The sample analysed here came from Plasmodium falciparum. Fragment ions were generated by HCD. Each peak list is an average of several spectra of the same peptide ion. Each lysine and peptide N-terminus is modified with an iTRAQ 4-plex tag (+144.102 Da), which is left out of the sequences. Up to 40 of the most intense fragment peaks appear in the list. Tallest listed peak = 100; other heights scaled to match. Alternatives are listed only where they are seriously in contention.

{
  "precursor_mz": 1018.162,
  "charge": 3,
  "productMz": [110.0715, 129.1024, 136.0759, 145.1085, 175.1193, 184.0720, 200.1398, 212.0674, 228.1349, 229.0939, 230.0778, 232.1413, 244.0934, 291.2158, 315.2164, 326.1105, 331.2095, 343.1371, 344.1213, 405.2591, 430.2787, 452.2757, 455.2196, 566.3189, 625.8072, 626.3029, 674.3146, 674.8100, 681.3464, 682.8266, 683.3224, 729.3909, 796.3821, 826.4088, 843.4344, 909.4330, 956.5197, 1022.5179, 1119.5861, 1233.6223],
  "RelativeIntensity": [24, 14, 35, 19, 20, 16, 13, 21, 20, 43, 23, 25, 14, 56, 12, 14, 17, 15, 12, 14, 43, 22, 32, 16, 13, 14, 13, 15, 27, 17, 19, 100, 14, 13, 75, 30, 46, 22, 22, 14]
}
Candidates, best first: {"GIHNDNNINNNINNNNYINPSDVVGR": "confident"}
Modified residues: only the fixed ones | Elemental formula: C123[13C]3H198N43[15N]O45 | Calculated monoisotopic mass: 3051.4629 Da | Cleavages seen: 17 of 25
Assigned peaks: [(110.0715, "immonium H"), (136.0759, "immonium Y"), (145.1085, "cleaved tag"), (175.1193, "y1"), (200.1398, "int(NI-CO)"), (228.1349, "int(NI)"), (229.0939, "int(NN)"), (230.0778, "int(ND)"), (232.1413, "y2"), (315.2164, "b2"), (331.2095, "y3"), (343.1371, "int(NNN)"), (344.1213, "int(NDN)"), (430.2787, "y4"), (452.2757, "b3"), (455.2196, "b7^2+"), (566.3189, "b4"), (625.8072, "b10^2+"), (626.3029, "b10^2+ isotope"), (681.3464, "b5"), (682.8266, "b11^2+"), (683.3224, "b11^2+ isotope"), (729.3909, "y7"), (826.4088, "y8-NH3"), (843.4344, "y8"), (909.4330, "b7"), (956.5197, "y9"), (1022.5179, "b8"), (1119.5861, "y10"), (1233.6223, "y11")]